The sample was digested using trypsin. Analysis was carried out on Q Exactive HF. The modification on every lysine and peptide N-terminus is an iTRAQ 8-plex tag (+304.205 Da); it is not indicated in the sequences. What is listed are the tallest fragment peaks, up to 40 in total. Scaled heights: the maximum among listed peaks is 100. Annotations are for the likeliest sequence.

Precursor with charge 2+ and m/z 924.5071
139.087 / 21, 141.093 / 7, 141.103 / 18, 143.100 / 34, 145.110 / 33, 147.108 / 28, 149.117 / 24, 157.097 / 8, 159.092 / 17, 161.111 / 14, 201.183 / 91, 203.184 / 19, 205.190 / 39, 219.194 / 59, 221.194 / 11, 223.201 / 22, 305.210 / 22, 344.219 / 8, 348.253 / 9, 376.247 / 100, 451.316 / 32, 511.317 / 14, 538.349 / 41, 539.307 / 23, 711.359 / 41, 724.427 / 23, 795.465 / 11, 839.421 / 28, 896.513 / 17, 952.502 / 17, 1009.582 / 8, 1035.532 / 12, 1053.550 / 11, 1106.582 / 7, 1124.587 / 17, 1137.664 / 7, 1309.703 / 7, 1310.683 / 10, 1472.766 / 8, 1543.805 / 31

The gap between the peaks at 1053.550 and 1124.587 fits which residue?
Between the peaks lies a gap of 71.037, matching alanine (A), for which the residue mass is 71.037.

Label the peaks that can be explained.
{"451.316": "y1", "538.349": "y2", "724.427": "y3", "795.465": "y4", "896.513": "y5", "1137.664": "y7", "1309.703": "y9", "1472.766": "y10", "376.247": "b1", "539.307": "b2", "711.359": "b4", "839.421": "b5", "952.502": "b6", "1053.550": "b7", "1124.587": "b8", "1035.532": "b7-H2O", "1106.582": "b8-H2O", "348.253": "a1", "511.317": "a2", "159.092": "W immonium", "305.210": "tag ion"}

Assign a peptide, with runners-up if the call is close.
AYGDQLTAWSK
Probability: 99%

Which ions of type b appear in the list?
b1, b2, b4, b5, b6, b7 and b8.